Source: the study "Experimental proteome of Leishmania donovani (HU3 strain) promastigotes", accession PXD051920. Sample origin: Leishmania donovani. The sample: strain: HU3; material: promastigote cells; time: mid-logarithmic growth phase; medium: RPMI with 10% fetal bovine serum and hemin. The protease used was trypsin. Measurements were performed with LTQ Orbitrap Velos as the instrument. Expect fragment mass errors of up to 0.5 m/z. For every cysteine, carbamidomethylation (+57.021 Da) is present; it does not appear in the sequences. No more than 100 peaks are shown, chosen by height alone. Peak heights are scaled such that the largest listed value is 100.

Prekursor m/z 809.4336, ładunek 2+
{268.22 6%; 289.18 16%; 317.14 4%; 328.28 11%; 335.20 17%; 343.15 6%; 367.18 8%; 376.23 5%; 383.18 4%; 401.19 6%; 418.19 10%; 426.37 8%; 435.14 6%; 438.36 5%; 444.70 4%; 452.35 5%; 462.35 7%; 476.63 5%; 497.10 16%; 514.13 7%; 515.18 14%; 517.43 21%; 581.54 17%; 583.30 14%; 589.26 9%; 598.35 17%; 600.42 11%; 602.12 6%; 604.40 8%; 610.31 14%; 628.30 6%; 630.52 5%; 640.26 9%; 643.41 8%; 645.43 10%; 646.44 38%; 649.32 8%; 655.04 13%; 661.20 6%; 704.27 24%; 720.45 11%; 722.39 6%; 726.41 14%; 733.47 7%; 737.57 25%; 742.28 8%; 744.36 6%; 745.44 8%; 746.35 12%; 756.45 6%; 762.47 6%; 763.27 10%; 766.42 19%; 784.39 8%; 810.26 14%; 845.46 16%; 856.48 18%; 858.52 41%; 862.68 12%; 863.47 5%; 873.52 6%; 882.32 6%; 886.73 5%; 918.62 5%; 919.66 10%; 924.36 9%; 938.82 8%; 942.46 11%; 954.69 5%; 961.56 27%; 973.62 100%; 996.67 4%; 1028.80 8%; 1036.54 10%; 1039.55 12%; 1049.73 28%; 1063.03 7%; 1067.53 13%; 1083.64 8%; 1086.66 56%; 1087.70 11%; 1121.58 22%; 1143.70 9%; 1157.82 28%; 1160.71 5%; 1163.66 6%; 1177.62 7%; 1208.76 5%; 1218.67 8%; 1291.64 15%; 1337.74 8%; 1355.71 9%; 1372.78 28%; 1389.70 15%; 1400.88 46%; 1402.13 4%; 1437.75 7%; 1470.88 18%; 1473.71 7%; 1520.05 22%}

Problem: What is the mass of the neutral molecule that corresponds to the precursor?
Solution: 1616.853 Da [(m/z − 1.00728) × 2].

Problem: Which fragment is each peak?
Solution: 317.14 y3 +VAK | 517.43 y5 +SL | 646.44 y6 +E | 745.44 y7 +V | 858.52 y8 +I | 973.62 y9 +D | 1086.66 y10 +L | 1157.82 y11 +A | 1372.78 y13 +NT | 645.43 b6 | 873.52 b8 +DI | 1400.88 b13 | 343.15 b3-NH3 | 515.18 b5-NH3 | 628.30 b6-NH3 | 742.28 b7-H2O | 856.48 b8-NH3 | 1083.64 b10-H2O | 845.46 a8 | 1160.71 a11 | 1087.70 y10 isotope

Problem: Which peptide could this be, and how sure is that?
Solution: NMNTALDIVESLVAK (99%)

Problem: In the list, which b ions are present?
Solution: b6, b8 and b13.

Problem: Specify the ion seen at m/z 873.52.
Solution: The peak at m/z 873.52 is assigned to b8, which represents the first 8 residues (NMNTALDI), charge 1+.